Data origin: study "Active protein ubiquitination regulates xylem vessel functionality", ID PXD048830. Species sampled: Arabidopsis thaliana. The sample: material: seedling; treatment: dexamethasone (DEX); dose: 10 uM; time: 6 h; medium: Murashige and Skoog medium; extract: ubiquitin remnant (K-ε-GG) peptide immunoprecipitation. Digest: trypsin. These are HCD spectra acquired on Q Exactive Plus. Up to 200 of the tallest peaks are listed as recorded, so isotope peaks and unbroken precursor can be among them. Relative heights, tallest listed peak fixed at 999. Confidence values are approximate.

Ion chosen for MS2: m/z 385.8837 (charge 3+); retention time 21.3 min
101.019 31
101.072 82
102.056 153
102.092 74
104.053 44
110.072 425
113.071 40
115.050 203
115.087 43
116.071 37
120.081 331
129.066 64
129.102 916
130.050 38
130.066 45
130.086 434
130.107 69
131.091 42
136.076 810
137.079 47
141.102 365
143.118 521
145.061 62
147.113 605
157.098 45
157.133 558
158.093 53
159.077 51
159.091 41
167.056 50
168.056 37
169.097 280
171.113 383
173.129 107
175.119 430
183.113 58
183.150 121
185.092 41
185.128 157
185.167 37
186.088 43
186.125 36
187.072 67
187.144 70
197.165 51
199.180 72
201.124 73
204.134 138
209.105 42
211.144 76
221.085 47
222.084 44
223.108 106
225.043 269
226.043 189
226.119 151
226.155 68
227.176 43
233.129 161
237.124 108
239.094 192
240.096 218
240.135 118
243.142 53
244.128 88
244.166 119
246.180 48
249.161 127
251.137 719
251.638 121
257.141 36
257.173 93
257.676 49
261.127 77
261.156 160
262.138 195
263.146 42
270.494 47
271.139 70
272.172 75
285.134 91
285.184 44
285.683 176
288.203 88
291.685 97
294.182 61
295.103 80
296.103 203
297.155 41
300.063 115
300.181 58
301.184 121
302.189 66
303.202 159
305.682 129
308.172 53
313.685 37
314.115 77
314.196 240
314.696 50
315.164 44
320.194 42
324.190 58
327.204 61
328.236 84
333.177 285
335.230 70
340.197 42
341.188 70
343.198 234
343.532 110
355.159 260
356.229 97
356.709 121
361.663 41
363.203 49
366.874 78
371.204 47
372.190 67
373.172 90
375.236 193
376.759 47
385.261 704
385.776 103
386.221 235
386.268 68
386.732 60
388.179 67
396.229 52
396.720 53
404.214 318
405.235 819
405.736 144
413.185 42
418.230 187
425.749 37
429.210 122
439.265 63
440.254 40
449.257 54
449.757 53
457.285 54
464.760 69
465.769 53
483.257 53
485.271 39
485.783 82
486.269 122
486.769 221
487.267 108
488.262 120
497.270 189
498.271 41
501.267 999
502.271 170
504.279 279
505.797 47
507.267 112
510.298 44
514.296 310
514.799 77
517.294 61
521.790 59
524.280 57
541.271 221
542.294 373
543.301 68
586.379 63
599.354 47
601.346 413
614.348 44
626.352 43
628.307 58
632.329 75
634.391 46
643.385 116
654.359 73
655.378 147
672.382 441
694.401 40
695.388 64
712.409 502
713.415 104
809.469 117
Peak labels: 147.113 y1 | 262.138 y2 | 333.177 y3 | 404.214 y4 | 501.267 y5 | 251.137 y5^2 | 614.348 y6 | 171.113 b2 | 542.294 b4 | 655.378 b5 | 129.102 y1-H2O | 130.086 y1-NH3 | 244.128 y2-H2O | 315.164 y3-H2O | 483.257 y5-H2O | 524.280 b4-H2O | 143.118 a2 | 514.296 a4 | 240.135 internal PAA | 355.159 internal PAAD | 429.210 internal GEK[+114.0429] | 485.271 internal EK[+114.0429]L | 102.056 E immonium | 131.091 y1-NH3 13C | 251.638 y5^2 13C | 502.271 y5 13C | 543.301 b4 13C
Proposed peptide: IGEK[+114.0429]LPAADK, firm, 99%
Modifications: a diglycine remnant of ubiquitin on K4
Theoretical neutral mass: 1154.6295 Da
Precursor mass error: -0.2 ppm
Backbone bonds with an ion: 7 of 9
Neutral mass: 1154.629 Da